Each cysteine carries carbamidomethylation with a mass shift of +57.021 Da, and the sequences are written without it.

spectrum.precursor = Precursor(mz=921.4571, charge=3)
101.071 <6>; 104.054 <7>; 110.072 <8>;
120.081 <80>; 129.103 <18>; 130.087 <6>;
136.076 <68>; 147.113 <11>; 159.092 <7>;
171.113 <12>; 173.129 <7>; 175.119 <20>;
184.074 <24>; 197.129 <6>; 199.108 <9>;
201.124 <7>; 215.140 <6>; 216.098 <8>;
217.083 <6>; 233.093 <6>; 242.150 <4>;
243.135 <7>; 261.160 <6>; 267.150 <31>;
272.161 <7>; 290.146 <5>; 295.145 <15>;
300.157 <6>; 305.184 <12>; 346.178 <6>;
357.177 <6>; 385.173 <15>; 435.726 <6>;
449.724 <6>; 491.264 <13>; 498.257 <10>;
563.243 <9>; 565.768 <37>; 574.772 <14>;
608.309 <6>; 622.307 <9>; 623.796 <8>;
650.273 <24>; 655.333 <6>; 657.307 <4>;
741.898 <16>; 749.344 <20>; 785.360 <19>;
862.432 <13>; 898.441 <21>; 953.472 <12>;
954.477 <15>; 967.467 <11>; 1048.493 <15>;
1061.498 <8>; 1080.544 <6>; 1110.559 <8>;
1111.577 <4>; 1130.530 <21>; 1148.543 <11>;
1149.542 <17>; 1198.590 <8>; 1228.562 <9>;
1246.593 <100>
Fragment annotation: {"175.119": "y_1", "290.146": "y_2", "563.243": "y_5", "650.273": "y_6", "749.344": "y_7", "862.432": "y_8", "1048.493": "y_10", "1149.542": "y_11", "1246.593": "y_12", "623.796": "y_12(2+)", "242.150": "b_2", "785.360": "b_7", "898.441": "b_8", "449.724": "b_8(2+)", "1061.498": "b_9", "1148.543": "b_10", "574.772": "b_10(2+)", "1130.530": "b_10-H2O", "565.768": "b_10-H2O(2+)", "622.307": "b_11-H2O(2+)", "171.113": "internal PT-CO", "173.129": "internal SL-CO", "199.108": "internal PT", "201.124": "internal SL", "215.140": "internal EI-CO", "243.135": "internal EI", "261.160": "internal FI", "272.161": "internal SLA", "300.157": "internal GEI", "385.173": "internal PTGE", "498.257": "internal PTGEI", "101.071": "imm Q", "110.072": "imm H", "120.081": "imm F", "136.076": "imm Y"}
Likeliest peptide: LQGHDSFIYSLAALPTGEIVSSGEDR 99%
Formula: C121H188N32O42 | Error: -2.3 ppm | Backbone bonds with an ion: 14 of 25 | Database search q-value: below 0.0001 | Organism: Neurospora crassa | Measured neutral mass: 2761.349 Da

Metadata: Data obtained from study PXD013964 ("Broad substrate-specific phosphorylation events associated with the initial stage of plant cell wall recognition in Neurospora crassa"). Sample organism: Neurospora crassa. Digestion protease: trypsin. Mass spectrometer: Q Exactive.